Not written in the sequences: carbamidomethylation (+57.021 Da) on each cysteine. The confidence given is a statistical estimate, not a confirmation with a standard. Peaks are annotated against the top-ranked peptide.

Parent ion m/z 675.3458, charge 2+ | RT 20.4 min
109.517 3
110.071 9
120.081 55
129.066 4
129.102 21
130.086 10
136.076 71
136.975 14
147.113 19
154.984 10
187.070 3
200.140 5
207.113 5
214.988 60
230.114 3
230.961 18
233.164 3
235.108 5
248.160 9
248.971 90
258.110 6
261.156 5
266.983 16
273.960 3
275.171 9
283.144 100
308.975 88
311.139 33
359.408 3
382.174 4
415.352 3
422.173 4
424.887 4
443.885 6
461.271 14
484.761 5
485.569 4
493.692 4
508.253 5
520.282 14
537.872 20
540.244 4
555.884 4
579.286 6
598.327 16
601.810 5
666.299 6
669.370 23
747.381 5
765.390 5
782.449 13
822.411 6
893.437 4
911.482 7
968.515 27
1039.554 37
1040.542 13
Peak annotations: immonium H 110.071; immonium F 120.081; internal-AG 129.066; y1-H2O 129.102; y1-NH3 130.086; immonium Y 136.076; y1 147.113; internal-GE 187.070; y2-H2O 200.140; internal-YA-CO 207.113; internal-YA 235.108; internal-AGE 258.110; y3 275.171; a2 283.144; b2 311.139; b3 382.174; y5 461.271; y10^2 484.761; y11^2 520.282; y6 598.327; y12^2 601.810; y7 669.370; y8 782.449; y9 911.482; y10 968.515; y11 1039.554
Sequence: FYAGEIAHSVGAK
Probability: 0.99
Modified residues: none
Elemental formula: C62H92N16O18
Calculated monoisotopic mass: 1348.6776 Da
Share of listed intensity explained: 55%
Bond coverage: 10 of 12
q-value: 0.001
From protein: 60S ribosomal protein L32 (H312_01300, A0A059F2R9)
Residues: 91-103
Neutral mass: 1348.677 Da
Order not shown by the fragments: S9-V10, G11-A12

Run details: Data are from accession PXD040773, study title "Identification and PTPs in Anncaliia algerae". Material from Anncaliia algerae was analysed. Proteins were subjected to digestion with trypsin. Fragmentation by HCD; spectra measured on Q Exactive HF.